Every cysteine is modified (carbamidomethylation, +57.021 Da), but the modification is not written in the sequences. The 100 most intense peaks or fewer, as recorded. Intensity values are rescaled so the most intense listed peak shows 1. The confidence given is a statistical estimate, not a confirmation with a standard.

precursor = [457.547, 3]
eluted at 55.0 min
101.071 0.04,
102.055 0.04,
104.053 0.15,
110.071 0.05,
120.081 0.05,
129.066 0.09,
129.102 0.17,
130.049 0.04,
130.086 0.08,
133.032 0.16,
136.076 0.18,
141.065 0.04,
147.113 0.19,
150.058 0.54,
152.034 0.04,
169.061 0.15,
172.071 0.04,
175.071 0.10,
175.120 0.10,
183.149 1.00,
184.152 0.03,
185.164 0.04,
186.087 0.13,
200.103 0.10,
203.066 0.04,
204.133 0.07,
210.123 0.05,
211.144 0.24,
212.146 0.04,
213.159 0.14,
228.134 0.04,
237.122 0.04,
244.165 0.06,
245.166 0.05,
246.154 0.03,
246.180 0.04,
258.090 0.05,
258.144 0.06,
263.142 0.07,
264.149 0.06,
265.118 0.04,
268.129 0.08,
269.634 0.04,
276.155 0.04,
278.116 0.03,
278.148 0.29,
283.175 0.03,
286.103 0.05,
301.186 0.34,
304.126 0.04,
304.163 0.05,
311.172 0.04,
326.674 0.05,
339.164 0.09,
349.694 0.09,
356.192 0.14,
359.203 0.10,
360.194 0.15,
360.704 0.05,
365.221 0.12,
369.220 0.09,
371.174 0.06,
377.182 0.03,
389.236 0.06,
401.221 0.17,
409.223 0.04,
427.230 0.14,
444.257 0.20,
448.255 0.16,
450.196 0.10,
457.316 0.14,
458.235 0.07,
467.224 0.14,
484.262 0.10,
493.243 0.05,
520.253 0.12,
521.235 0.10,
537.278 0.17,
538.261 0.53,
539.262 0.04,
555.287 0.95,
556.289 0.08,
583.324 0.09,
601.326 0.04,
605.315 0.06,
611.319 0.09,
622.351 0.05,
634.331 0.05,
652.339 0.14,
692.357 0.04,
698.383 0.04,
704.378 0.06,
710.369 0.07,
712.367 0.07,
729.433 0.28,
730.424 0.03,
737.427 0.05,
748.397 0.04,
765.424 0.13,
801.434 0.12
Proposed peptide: GNDM[Oxidation]QVGTYIEK [90%]
Modified residues: oxidation on M4 | Elemental formula: C57H91N15O22S | Intensity explained: 10% | Bond coverage: 5 of 11 | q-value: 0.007 | Protein's organism: Mus musculus | Observed mass: 1369.619 Da | Stretches of unproven order: G1-N2, D3-V6, G7-Y9
Fragment annotation: 147.113 = y1+, 136.076 = imm Y, 129.102 = y1-H2O+, 104.053 = imm M, 130.086 = y1-NH3+, 710.369 = y6+, 389.236 = y3+, 258.144 = y2-H2O+, 692.357 = y6-H2O+, 276.155 = y2+, 102.055 = imm E, 172.071 = b2+, 101.071 = imm Q

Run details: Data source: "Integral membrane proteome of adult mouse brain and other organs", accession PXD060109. The material is from Mus musculus. Digestion was done with trypsin.